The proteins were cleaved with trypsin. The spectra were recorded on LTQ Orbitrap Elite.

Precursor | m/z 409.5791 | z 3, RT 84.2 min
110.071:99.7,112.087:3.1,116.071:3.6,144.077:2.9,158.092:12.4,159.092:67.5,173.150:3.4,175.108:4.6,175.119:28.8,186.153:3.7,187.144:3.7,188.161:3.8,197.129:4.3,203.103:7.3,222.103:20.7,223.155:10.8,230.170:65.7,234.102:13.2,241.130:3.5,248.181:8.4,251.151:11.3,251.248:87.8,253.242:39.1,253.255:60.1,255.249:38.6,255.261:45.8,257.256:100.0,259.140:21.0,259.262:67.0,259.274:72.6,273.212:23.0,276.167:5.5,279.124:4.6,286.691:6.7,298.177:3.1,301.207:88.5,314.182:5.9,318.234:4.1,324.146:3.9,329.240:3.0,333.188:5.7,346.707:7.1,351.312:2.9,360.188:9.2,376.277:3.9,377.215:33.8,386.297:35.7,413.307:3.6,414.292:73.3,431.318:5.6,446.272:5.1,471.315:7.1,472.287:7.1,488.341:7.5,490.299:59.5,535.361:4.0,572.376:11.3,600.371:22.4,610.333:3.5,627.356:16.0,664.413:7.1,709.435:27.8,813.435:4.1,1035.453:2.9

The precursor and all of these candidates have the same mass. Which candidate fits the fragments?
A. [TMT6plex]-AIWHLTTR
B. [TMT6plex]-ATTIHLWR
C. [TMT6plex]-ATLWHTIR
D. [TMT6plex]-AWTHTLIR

A = [TMT6plex]-AIWHLTTR.

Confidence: 99%
Annotation: immonium H (110.071); immonium R-NH3 (112.087); y1-NH3 (158.092); immonium W (159.092); internal TT-CO (175.108); y1 (175.119); internal TT (203.103); internal HL-CO (223.155); intact tag (230.170); internal HL (251.151); y2-NH3 (259.140); a1 (273.212); y2 (276.167); b1 (301.207); y5^2 (314.182); internal WH (324.146); y3-NH3 (360.188); y3 (377.215); a2 (386.297); b2 (414.292); y4-H2O (472.287); y4 (490.299); a3 (572.376); b3 (600.371); y5-NH3 (610.333); y5 (627.356); y6 (813.435)